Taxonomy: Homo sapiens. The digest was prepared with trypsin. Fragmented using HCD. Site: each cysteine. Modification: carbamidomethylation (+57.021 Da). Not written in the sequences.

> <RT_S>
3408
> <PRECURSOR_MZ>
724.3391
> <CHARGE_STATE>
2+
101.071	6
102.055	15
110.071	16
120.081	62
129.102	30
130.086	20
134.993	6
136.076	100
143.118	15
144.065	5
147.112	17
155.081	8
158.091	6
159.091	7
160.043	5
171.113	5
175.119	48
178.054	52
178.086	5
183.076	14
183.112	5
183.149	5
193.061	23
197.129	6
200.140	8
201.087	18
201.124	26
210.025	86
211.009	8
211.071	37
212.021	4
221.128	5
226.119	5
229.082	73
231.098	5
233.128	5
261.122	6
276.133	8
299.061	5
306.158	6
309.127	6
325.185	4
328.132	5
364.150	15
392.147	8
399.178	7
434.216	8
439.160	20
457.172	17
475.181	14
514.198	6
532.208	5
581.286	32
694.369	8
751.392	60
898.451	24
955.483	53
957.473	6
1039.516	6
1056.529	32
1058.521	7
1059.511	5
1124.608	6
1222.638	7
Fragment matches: 136.08 imm Y; 229.08 b2; 120.08 imm F; 751.39 y6; 955.48 y8; 175.12 y1; 211.07 b2-H2O; 1056.53 y9; 581.29 y4; 898.45 y7; 201.09 a2; 102.06 imm E; 143.12 int(GL-CO); 364.15 a3; 475.18 b4-H2O; 434.22 y3; 392.15 b3; 694.37 y5; 276.13 int(FQ); 306.16 y2; 158.09 y1-NH3; 101.07 imm Q; 532.21 b5-H2O; 144.07 a1; 171.11 int(GL)
Putative peptide: (+42.01)-EGYTGFGLFQMR
Est. probability: 0.99
PTMs: acetylation on the N-terminus
Calculated monoisotopic mass: 1446.6602 Da
Matched intensity: 58%
Cleavages seen: 10 of 11
Source protein: Lysozyme-like protein 4 (LYZL4, Q96KX0)
Location: 68-79
Neutral mass: 1446.664 Da
Order taken from the database: E1-G2